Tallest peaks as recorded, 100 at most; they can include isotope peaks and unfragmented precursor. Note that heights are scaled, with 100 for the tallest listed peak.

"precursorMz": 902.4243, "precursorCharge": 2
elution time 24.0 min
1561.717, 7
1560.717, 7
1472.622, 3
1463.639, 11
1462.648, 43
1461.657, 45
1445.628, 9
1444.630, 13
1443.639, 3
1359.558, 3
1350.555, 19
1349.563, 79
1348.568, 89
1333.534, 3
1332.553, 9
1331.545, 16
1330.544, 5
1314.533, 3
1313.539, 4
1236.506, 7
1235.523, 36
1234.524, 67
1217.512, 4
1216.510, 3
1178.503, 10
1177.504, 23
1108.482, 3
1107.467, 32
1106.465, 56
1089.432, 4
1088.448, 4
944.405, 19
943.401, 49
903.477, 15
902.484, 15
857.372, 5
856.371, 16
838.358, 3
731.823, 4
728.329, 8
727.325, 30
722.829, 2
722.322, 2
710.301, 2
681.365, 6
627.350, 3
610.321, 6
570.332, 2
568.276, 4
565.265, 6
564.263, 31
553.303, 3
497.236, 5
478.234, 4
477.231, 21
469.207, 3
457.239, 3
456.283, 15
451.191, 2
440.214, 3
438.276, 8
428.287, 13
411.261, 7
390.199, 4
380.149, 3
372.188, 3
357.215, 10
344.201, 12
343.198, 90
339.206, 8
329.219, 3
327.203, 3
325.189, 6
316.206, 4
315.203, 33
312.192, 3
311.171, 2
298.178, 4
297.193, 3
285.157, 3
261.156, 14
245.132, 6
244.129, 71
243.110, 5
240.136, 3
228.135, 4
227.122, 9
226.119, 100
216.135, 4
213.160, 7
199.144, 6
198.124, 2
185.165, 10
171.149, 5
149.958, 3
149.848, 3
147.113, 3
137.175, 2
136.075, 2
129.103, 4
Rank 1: GSVVINGAYSEYSSENK
Certainty: 99%
Also possible: nothing close
Molecular formula: C77H118N20O30; Precursor mass error: +1.0 ppm; Share of listed intensity explained: 89%; Bonds covered: 14 of 16; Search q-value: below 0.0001; Protein's organism: Cellulophaga lytica; Order not fixed by the main ion series: G1-V3
Labelled peaks: 129.103 -> y1-H2O, 136.075 -> imm. Y, 147.113 -> y1, 171.149 -> VV-CO internal, 185.165 -> VI-CO internal, 199.144 -> VV internal, 213.160 -> VI internal, 216.135 -> a3, 226.119 -> b3-H2O, 227.122 -> b3-H2O isotope, 228.135 -> IN internal, 243.110 -> NGA internal, 244.129 -> b3, 245.132 -> b3 isotope, 261.156 -> y2, 285.157 -> ING internal, 315.203 -> a4, 316.206 -> a4 isotope, 325.189 -> b4-H2O, 327.203 -> VIN internal, 343.198 -> b4, 344.201 -> b4 isotope, 372.188 -> y3-H2O, 380.149 -> YSE internal, 390.199 -> y3, 428.287 -> a5, 438.276 -> b5-H2O, 456.283 -> b5, 477.231 -> y4, 478.234 -> y4 isotope, 553.303 -> b6-NH3, 564.263 -> y5, 565.265 -> y5 isotope, 610.321 -> b7-NH3, 627.350 -> b7, 710.301 -> y6-NH3, 722.322 -> y13-H2O²⁺, 722.829 -> y13-H2O²⁺ isotope, 727.325 -> y6, 728.329 -> y6 isotope, 838.358 -> y7-H2O, 856.371 -> y7, 857.372 -> y7 isotope, 943.401 -> y8, 944.405 -> y8 isotope, 1088.448 -> y9-H2O, 1089.432 -> y9-NH3, 1106.465 -> y9, 1107.467 -> y9 isotope, 1177.504 -> y10, 1178.503 -> y10 isotope, 1216.510 -> y11-H2O, 1234.524 -> y11, 1235.523 -> y11 isotope, 1331.545 -> y12-NH3, 1332.553 -> y12-NH3 isotope, 1348.568 -> y12, 1349.563 -> y12 isotope, 1350.555 -> y12 2nd isotope, 1443.639 -> y13-H2O, 1444.630 -> y13-NH3, 1445.628 -> y13-NH3 isotope, 1461.657 -> y13, 1462.648 -> y13 isotope, 1463.639 -> y13 2nd isotope, 1560.717 -> y14, 1561.717 -> y14 isotope

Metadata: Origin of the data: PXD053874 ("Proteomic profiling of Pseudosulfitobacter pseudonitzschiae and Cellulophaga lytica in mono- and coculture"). Organisms in this study: Cellulophaga lytica and Pseudosulfitobacter pseudonitzschiae. Sample conditions: material: cells from agar colonies; medium: RMAR agar (1.2% agar). Protease: trypsin. Fragmentation was carried out by HCD, with Orbitrap Exploris 480 as the instrument.